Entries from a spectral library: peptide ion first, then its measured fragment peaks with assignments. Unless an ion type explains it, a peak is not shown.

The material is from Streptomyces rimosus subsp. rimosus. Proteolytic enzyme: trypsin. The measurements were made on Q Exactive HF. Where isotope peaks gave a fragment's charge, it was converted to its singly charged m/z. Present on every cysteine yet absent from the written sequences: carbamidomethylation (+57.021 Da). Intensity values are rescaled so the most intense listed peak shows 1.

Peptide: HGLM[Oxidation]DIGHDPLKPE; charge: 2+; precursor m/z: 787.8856
110.072,0.393 "immonium H"
167.092,0.056 "a2"
183.149,0.186 "int. PL-CO"
195.088,0.189 "b2"
211.145,0.183 "int. PL"
245.114,0.837 "y2"
339.240,0.319 "int. PLK"
373.208,0.326 "y3"
487.713,0.069 "b9-H2O 2+"
506.238,0.082 "b5-CH4SO"
570.238,0.064 "b5"
583.345,0.149 "y5"
683.321,0.101 "b6"
740.341,0.072 "b7"
877.404,0.111 "b8"
928.429,0.618 "b9-CH4SO"
992.427,1.000 "b9"
1089.479,0.345 "b10"
1174.569,0.286 "a11"
1202.565,0.324 "b11"
1266.660,0.102 "b12-CH4SO"
1330.664,0.369 "b12"
ID confidence: near certain, 99%